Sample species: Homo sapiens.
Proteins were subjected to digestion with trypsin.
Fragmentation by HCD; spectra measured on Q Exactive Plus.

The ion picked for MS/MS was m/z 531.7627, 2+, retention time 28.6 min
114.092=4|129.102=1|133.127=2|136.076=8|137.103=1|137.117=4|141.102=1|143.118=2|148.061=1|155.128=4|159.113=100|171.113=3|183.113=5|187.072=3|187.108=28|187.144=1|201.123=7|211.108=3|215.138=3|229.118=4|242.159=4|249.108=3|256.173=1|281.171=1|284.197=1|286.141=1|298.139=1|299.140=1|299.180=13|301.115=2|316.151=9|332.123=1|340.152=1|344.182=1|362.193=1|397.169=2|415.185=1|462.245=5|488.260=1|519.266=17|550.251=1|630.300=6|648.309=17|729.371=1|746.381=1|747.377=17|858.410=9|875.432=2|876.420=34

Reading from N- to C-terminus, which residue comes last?
Lysine [K].

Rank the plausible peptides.
SVEVEGYGSK[Label:13C(6)15N(2)] (secure)

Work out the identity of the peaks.
mz,ion
159.113,a2
876.420,y8
187.108,b2
648.309,y6
747.377,y7
519.266,y5
299.180,y3
858.410,y8-H2O
316.151,b3
136.076,immonium Y
201.123,internal-VE-CO
630.300,y6-H2O
462.245,y4
155.128,y1
229.118,internal-VE
137.117,y1-H2O
242.159,y2
211.108,internal-VE-H2O
187.072,internal-EG
286.141,internal-VEG
298.139,b3-H2O
415.185,internal-EVEG
281.171,y3-H2O
729.371,y7-H2O